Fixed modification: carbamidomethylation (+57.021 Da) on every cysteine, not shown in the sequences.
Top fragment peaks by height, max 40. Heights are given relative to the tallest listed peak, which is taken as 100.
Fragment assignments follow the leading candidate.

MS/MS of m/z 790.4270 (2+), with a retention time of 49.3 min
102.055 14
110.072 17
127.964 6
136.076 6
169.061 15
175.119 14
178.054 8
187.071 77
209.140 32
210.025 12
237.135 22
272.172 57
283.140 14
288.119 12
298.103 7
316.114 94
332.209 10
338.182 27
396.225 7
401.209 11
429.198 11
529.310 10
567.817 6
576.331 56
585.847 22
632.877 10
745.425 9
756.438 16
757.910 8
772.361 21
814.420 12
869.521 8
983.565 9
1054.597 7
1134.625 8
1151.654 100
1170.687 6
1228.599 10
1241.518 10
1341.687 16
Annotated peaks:
  102.055 a1+
  169.061 b2-H2O+
  175.119 y1+
  187.071 b2+
  272.172 y2+
  283.140 int PAN
  288.119 a3+
  298.103 b3-H2O+
  316.114 b3+
  396.225 int LPAN
  429.198 b4+
  529.310 y4+
  567.817 y10-NH3++
  576.331 y10++
  632.877 y11++
  756.438 y6+
  869.521 y7+
  983.565 y8+
  1054.597 y9+
  1134.625 y10-NH3+
  1151.654 y10+
Sequence: [+42.0106]-SGELPANINIKEPR
Estimated probability: 99%
Lower-ranked matches: none found
Mods: acetylation on the N-terminus
Error: +1.8 ppm
Share of listed intensity explained: 68%
Bond coverage: 10 of 13
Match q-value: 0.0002
Species: Felis catus
Neutral mass: 1578.839 Da

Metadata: Species sampled: Felis catus. The sample: strain: domestic short hair; material: kidney; health: AA amyloidosis with renal failure; setting: animal shelter. The protease here was trypsin. Fragmentation was carried out by HCD, with Q Exactive as the instrument.